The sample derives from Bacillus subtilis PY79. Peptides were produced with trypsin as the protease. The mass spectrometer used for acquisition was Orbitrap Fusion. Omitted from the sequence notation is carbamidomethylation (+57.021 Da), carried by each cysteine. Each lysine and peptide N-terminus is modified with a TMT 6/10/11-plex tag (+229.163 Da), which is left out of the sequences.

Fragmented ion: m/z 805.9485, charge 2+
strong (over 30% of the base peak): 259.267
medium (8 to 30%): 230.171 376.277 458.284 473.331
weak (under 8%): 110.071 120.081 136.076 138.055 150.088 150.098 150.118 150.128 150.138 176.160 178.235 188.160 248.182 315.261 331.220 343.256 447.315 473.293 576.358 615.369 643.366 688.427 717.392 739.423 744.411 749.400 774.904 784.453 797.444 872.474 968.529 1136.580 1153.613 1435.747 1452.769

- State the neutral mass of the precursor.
  1609.882 Da, calculated as (m/z − 1.00728) × 2.

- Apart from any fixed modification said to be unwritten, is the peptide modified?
  No, there is none to report.

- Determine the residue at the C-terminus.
  It is lysine (K).

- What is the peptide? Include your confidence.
    LDGQTQYEAK	90%

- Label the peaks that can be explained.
  136.076 imm. Y, 230.171 tag ion, 315.261 a1, 343.256 b1, 376.277 y1, 447.315 y2, 458.284 b2, 576.358 y3, 615.369 a4, 643.366 b4, 739.423 y4, 744.411 b5, 872.474 b6, 968.529 y6, 1136.580 y8-NH3, 1153.613 y8

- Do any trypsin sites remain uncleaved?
  Count: 0.

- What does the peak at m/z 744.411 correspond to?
  It is b5 at m/z 744.411: the first 5 residues (LDGQT), charge 1+.